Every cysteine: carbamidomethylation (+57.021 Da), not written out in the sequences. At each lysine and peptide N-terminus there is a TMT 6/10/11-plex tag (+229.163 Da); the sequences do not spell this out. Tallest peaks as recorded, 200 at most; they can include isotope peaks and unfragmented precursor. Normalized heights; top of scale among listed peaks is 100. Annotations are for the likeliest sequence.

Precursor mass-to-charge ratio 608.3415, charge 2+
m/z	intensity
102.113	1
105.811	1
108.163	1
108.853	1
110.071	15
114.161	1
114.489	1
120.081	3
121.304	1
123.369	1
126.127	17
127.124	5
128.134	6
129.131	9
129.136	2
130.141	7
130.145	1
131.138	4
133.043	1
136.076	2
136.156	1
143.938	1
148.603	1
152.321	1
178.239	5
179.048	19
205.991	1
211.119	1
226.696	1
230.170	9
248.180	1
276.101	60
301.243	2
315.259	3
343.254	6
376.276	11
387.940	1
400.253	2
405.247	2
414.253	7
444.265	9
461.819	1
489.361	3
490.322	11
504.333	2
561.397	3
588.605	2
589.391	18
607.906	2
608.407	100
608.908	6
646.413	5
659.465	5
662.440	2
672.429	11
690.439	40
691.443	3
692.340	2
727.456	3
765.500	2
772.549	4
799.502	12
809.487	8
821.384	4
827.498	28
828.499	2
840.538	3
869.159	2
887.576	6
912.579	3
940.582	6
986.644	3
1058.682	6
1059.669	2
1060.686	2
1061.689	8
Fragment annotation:
276.101: y2+
690.439: b4+
827.498: b5+
179.048: y1+
589.391: b3+
126.127: reporter ion
110.071: imm(H)
799.502: a5+
490.322: b2+
672.429: b4-H2O+
129.131: reporter ion
230.170: tag ion
809.487: b5-H2O+
414.253: b5++
130.141: reporter ion
343.254: b1+
940.582: b6+
128.134: reporter ion
127.124: reporter ion
131.138: reporter ion
120.081: imm(F)
561.397: a3+
691.443: b4+ M+1
315.259: a1+
828.499: b5+ M+1
405.247: b5-H2O++
129.136: reporter ion
662.440: a4+
133.043: imm(C(cam))
130.145: reporter ion
Rank 1: LFVTHIPC
Posterior probability: 0.99
Chemical formula: C54[13C]4H91N12[15N]O13S
Calculated monoisotopic mass: 1214.6685 Da
Mass error: -0.0 ppm
Matched intensity: 59%
Backbone bonds with an ion: 7 of 7
Protein: Sulfotransferase (LOC101091113, A0ABI7XJ22)
Measured neutral mass: 1214.668 Da
Peptide ends: one end was not made by the enzyme
Stretches of unproven order: none

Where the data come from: The sample is from Felis catus. The digestion used trypsin. Data acquired on Orbitrap Fusion Lumos.